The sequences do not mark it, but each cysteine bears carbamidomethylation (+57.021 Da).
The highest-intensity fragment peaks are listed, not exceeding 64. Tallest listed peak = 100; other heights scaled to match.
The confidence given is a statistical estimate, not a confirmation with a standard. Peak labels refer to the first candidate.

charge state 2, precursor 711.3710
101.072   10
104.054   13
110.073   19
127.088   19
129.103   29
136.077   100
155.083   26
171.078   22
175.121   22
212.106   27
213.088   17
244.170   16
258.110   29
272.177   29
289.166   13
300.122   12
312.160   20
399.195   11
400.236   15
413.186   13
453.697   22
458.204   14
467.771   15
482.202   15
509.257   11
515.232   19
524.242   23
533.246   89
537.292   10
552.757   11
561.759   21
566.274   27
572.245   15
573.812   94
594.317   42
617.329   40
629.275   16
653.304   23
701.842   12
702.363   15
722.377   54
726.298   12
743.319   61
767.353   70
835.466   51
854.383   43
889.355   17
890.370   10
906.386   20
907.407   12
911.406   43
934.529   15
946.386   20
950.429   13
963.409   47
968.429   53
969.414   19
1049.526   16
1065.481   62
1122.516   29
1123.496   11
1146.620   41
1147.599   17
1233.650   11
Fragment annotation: 175.121 -> y1 +R, 272.177 -> y2 +P, 400.236 -> y3 +Q, 537.292 -> y4 +H, 594.317 -> y5 +G, 722.377 -> y6 +Q, 835.466 -> y7 +I, 934.529 -> y8 +V, 467.771 -> y8^2, 1146.620 -> y10 +PD, 573.812 -> y10^2, 1233.650 -> y11 +S, 617.329 -> y11^2, 171.078 -> b2-18, 258.110 -> b3-18, 702.363 -> precursor-18^2, 300.122 -> SPD internal, 312.160 -> PDV internal, 399.195 -> SPDV internal, 101.072 -> imm(Q), 110.073 -> imm(H)
Match: STSPDVIQGHQPR 99%
Modified residues: none
Elemental formula: C59H96N20O21
Calculated mass: 1420.7059 Da
Mass error: +15.2 ppm
Matched intensity: 33%
Precursor neutral mass: 1420.727 Da
Peptide ends: one end was not made by the enzyme
Order not fixed by the main ion series: S1-T2, P4-D5

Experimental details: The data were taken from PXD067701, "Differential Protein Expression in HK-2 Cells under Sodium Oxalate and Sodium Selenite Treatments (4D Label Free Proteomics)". The sample under study is from Homo sapiens. The sample: strain: HK-2; material: cells. For digestion, trypsin was used. The mass spectrometer used was Q Exactive, with HCD as the fragmentation method.